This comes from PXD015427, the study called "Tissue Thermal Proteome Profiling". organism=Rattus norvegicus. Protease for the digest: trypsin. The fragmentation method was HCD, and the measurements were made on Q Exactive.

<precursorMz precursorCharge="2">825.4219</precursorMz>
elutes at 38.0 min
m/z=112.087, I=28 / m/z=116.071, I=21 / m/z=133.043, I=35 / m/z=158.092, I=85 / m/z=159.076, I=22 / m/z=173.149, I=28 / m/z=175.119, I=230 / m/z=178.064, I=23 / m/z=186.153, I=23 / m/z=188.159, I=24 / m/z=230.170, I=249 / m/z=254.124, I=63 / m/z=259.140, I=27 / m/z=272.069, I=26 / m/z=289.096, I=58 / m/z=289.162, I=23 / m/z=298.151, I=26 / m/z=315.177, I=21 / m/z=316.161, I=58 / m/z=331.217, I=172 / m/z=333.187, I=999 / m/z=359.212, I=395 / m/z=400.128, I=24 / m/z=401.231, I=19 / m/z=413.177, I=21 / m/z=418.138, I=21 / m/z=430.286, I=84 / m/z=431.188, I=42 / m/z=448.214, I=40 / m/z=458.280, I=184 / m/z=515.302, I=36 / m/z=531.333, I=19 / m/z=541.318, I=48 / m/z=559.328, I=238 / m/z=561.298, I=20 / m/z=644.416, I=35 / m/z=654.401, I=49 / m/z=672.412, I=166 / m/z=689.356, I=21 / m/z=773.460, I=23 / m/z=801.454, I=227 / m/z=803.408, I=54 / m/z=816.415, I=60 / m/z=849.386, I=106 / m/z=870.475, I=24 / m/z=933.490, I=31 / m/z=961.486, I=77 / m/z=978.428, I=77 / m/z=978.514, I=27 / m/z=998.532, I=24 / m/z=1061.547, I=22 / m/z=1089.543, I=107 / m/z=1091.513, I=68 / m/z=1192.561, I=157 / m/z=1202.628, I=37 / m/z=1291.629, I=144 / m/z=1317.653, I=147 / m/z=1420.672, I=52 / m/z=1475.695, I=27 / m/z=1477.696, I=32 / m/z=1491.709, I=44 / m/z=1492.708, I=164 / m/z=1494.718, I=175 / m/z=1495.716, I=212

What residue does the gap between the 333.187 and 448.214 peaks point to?
Taking the difference yields 115.027, in agreement with aspartate (D), residue mass 115.027.

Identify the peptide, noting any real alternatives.
[+229.1629]-EVTIEC[+57.0215]QIDGTR
Estimated probability: 0.99
Alternative assignments: n/a

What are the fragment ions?
333.187 (y3) | 359.212 (b1) | 230.170 (tag ion) | 559.328 (b3) | 175.119 (y1) | 801.454 (b5) | 458.280 (b2) | 331.217 (a1) | 672.412 (b4) | 1192.561 (y10) | 1317.653 (b9) | 1291.629 (y11) | 1089.543 (b7) | 849.386 (y7) | 158.092 (y1-NH3) | 430.286 (a2) | 961.486 (b6) | 978.428 (y8) | 1091.513 (y9) | 816.415 (precursor-H2O(2+)) | 316.161 (y3-NH3) | 289.096 (int(C[+57.0215]Q)) | 654.401 (b4-H2O) | 541.318 (b3-H2O) | 431.188 (y4-NH3) | 448.214 (y4) | 1202.628 (b8) | 133.043 (C(cam) immonium) | 644.416 (a4) | 933.490 (a6) | 112.087 (R-NH3 immonium) | 259.140 (y2-NH3) | 400.128 (int(EC[+57.0215]Q-H2O)) | 773.460 (a5) | 159.076 (int(GT)) | 1061.547 (a7) | 418.138 (int(EC[+57.0215]Q)) | 315.177 (y3-H2O) | 689.356 (y6) | 561.298 (y5) | 531.333 (a3)